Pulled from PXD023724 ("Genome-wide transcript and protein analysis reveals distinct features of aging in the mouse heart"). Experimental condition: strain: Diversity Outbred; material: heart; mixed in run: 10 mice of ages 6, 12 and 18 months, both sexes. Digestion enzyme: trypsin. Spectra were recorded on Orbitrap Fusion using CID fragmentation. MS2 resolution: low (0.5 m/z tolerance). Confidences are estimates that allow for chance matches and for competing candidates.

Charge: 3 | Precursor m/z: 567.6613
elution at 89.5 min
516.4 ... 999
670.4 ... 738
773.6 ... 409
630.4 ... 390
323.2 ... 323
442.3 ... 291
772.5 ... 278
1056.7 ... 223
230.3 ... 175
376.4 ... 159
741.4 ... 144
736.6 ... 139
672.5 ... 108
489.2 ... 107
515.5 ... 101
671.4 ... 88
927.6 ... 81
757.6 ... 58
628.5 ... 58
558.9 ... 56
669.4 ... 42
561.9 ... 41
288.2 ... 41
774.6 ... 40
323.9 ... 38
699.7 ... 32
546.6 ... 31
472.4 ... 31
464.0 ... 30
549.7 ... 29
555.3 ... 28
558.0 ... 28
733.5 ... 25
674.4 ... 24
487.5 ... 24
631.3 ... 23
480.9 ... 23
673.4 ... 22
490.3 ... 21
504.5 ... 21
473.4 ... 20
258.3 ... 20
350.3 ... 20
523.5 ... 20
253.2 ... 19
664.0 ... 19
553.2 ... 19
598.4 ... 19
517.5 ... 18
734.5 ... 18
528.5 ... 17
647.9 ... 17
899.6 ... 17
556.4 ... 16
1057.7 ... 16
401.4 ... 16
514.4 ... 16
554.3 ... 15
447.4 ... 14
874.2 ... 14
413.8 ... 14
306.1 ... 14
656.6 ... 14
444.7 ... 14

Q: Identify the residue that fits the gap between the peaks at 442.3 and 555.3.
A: Gap 113.0: leucine or isoleucine (L/I), residue mass 113.1.

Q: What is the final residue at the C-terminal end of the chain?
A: Lysine, K.

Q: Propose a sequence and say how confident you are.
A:
1) [TMT6plex]-PDIDAWELRK[TMT6plex], 99%

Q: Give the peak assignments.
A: 516.4 (y(6)++), 670.4 (b(4)), 630.4 (y(8)++), 323.2 (y(3)++), 442.3 (b(2)), 1056.7 (b(7)), 376.4 (y(1)), 741.4 (b(5)), 515.5 (y(2)-NH3), 671.4 (b(4) M+1), 927.6 (b(6)), 757.6 (y(4)-NH3), 628.5 (y(3)-NH3), 555.3 (b(3)), 480.9 (y(5)++), 1057.7 (b(7) M+1)

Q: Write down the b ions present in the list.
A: b2, b3, b4, b5, b6 and b7.